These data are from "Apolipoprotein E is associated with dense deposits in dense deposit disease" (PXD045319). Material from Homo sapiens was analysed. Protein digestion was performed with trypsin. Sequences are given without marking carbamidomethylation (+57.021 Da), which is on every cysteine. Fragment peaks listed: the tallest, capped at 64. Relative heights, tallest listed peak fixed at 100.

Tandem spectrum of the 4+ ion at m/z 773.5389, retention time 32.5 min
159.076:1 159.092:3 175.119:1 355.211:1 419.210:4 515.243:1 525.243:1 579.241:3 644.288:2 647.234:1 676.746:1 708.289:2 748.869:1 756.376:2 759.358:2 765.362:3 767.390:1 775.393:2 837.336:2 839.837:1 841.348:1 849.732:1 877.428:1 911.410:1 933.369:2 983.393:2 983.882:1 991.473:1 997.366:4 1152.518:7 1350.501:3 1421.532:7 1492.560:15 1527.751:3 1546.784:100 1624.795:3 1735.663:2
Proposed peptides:
* HRM(ox)DACCCSVGAAWGTEECEECPM(ox)R: 99%
PTMs: oxidation on M3 and oxidation on M24 | Precursor mass error: -0.3 ppm | Intensity explained: 30% | Cleavages seen: 13 of 24 | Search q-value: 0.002 | Protein: Fibrillin-1 (FBN1, P35555) | Organism: Homo sapiens
Matched peaks: 1492.560 = b13, 1421.532 = b12, 419.210 = y3, 997.366 = y7, 159.092 = immonium W, 1350.501 = b11, 579.241 = y4, 1735.663 = b15, 837.336 = y6, 983.393 = b17^2+, 708.289 = y5, 644.288 = y5-CH4SO, 933.369 = y7-CH4SO, 839.837 = b14^2+, 983.882 = y17-H2O^2+, 175.119 = y1, 355.211 = y3-CH4SO, 647.234 = b10^2+, 515.243 = y4-CH4SO